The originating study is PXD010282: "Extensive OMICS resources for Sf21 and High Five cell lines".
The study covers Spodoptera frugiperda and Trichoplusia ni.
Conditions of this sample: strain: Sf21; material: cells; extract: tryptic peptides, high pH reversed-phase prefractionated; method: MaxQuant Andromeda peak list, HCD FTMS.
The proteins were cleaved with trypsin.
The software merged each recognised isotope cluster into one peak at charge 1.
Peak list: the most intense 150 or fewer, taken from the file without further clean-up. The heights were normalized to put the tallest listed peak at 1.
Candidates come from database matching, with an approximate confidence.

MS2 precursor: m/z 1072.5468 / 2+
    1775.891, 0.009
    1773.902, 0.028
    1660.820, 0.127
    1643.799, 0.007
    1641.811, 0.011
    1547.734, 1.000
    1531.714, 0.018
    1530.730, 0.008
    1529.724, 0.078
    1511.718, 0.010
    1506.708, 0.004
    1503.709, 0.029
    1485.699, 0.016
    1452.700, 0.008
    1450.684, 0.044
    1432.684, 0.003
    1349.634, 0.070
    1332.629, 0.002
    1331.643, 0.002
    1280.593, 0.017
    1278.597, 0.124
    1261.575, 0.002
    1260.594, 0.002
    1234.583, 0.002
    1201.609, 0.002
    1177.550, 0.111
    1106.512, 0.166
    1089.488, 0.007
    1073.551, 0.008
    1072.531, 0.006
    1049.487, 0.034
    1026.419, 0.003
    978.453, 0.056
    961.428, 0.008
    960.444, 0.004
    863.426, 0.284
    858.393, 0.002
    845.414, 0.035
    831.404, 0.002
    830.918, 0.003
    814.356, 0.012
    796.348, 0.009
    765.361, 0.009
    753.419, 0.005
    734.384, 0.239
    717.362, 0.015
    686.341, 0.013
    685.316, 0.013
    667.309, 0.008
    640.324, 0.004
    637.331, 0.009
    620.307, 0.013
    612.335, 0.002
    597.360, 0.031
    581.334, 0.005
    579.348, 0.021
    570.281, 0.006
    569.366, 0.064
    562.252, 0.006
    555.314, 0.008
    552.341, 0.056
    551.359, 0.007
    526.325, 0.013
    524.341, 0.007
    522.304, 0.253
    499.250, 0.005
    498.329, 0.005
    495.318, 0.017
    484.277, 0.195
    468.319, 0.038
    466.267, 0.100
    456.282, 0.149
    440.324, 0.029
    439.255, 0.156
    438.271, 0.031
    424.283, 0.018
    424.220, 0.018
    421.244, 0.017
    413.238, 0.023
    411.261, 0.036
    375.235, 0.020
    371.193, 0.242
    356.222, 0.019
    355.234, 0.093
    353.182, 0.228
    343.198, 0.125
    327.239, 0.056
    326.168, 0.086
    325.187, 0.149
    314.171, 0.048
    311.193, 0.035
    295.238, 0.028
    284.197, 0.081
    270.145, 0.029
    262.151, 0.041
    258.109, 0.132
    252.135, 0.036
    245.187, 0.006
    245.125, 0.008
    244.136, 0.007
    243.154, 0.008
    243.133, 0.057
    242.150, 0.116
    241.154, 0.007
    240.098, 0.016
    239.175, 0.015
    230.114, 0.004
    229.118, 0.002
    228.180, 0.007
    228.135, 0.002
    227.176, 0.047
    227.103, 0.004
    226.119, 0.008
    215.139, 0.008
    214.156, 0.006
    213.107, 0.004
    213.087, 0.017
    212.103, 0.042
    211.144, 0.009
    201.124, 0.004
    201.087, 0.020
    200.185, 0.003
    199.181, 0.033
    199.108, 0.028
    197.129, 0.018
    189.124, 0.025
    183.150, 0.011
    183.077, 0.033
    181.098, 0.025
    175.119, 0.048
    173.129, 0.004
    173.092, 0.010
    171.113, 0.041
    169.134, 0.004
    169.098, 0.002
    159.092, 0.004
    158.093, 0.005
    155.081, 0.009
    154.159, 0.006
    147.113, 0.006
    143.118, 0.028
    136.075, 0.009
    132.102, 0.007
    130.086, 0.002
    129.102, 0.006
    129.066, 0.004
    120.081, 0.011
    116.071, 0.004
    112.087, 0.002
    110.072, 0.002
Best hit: EAGLLLPTATAGADEPDFISR
Chance of being right: 99%
Calculated monoisotopic mass: 2143.0797 Da
Error: -0.3 ppm
Share of listed intensity explained: 78%
Cleavages seen: 19 of 20
Marked peaks: 175.12 [y1]; 262.15 [y2]; 375.24 [y3]; 522.30 [y4]; 637.33 [y5]; 734.38 [y6]; 863.43 [y7]; 978.45 [y8]; 1049.49 [y9]; 1106.51 [y10]; 1177.55 [y11]; 1278.60 [y12]; 1349.63 [y13]; 1450.68 [y14]; 1547.73 [y15]; 1660.82 [y16]; 830.92 [y16 2+]; 1773.90 [y17]; 201.09 [b2]; 258.11 [b3]; 371.19 [b4]; 484.28 [b5]; 597.36 [b6]; 158.09 [y1-NH3]; 244.14 [y2-H2O]; 245.13 [y2-NH3]; 620.31 [y5-NH3]; 717.36 [y6-NH3]; 845.41 [y7-H2O]; 960.44 [y8-H2O]; 961.43 [y8-NH3]; 1089.49 [y10-NH3]; 1260.59 [y12-H2O]; 1261.58 [y12-NH3]; 1529.72 [y15-H2O]; 765.36 [y15-H2O 2+]; 1643.80 [y16-NH3]; 183.08 [b2-H2O]; 240.10 [b3-H2O]; 353.18 [b4-H2O]; 466.27 [b5-H2O]; 579.35 [b6-H2O]; 173.09 [a2]; 230.11 [a3]; 343.20 [a4]; 456.28 [a5]; 569.37 [a6]; 129.07 [int AG]; 143.12 [int GL-CO]; 171.11 [int GL]; 173.13 [int IS-CO]; 181.10 [int PT-H2O]; 183.15 [int LP-CO]; 199.11 [int PT]; 199.18 [int LL-CO]; 201.12 [int IS]; 211.14 [int LP]; 213.09 [int PD]; 227.10 [int EP]; 227.18 [int LL]; 242.15 [int AGL]; 252.14 [int PTA-H2O]; 270.15 [int PTA]; 284.20 [int GLL]; 355.23 [int AGLL]; 499.25 [int PTATAG]; 112.09 [imm. R-NH3]; 120.08 [imm. F]; 200.19 [int LL-CO 13C]; 228.18 [int LL 13C]; 243.15 [int AGL 13C]; 1530.73 [y15-H2O 13C]